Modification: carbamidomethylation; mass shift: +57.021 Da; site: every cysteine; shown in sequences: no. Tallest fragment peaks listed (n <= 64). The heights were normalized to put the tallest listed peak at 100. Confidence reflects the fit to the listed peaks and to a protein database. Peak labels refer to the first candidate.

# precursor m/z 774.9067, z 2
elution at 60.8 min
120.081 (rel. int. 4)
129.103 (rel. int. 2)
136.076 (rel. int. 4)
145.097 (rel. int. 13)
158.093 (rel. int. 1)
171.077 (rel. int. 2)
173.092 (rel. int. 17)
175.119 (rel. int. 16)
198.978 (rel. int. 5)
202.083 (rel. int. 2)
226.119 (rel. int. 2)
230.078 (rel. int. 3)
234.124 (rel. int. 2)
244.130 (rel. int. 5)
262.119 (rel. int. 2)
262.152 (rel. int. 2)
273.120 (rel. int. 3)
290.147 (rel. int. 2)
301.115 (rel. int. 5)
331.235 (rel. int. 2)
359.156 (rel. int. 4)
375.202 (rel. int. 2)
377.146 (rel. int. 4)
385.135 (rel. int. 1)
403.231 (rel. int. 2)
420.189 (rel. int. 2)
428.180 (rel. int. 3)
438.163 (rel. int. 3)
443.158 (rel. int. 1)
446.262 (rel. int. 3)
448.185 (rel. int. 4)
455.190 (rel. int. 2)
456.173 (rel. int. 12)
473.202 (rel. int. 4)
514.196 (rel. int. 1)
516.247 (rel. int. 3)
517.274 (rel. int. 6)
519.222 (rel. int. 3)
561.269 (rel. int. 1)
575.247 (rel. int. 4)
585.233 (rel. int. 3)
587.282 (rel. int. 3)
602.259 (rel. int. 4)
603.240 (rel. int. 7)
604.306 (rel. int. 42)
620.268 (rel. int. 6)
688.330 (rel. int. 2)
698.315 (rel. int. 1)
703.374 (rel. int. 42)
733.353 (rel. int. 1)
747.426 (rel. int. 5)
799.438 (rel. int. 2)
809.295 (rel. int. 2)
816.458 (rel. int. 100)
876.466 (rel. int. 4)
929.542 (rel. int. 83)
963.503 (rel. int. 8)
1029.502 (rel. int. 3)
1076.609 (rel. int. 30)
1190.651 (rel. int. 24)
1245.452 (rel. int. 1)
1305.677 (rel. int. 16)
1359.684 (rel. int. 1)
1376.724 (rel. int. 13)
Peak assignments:
  175.119 y1
  290.147 y2
  403.231 y3
  517.274 y4
  604.306 y5
  703.374 y6
  816.458 y7
  929.542 y8
  1076.609 y9
  1190.651 y10
  1305.677 y11
  1376.724 y12
  173.092 b2
  244.130 b3
  359.156 b4
  473.202 b5
  620.268 b6
  733.353 b7
  158.093 y1-NH3
  273.120 y2-NH3
  587.282 y5-NH3
  799.438 y7-NH3
  1359.684 y12-NH3
  226.119 b3-H2O
  455.190 b5-H2O
  456.173 b5-NH3
  602.259 b6-H2O
  603.240 b6-NH3
  145.097 a2
  202.083 internal SN
  230.078 internal DN
  234.124 internal NF-CO
  262.119 internal NF
  301.115 internal ADN
  375.202 internal NFI
  377.146 internal DNF
  448.185 internal ADNF
  120.081 Imm-F
Proposed peptides:
  TAADNFILVSNLDR (99%)
Mods: none; Precursor error: +2.9 ppm; Matched intensity: 87%; Cleavages seen: 12 of 13; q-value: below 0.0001; Observed mass: 1547.799 Da; Order not fixed by the main ion series: T1-A2
Probably co-isolated: DGDDDKYYDSALSESTLDALK (3+), giving y3 331.235, y4 446.262, y7 747.426, b7 809.295, y8 876.466, y9 963.503, b11 1245.452

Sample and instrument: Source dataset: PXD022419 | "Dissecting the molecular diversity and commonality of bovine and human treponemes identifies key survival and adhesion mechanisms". Conditions of this sample: organism: Treponema phagedenis; material: cell pellet. Proteolytic enzyme: trypsin. The instrument was Q Exactive.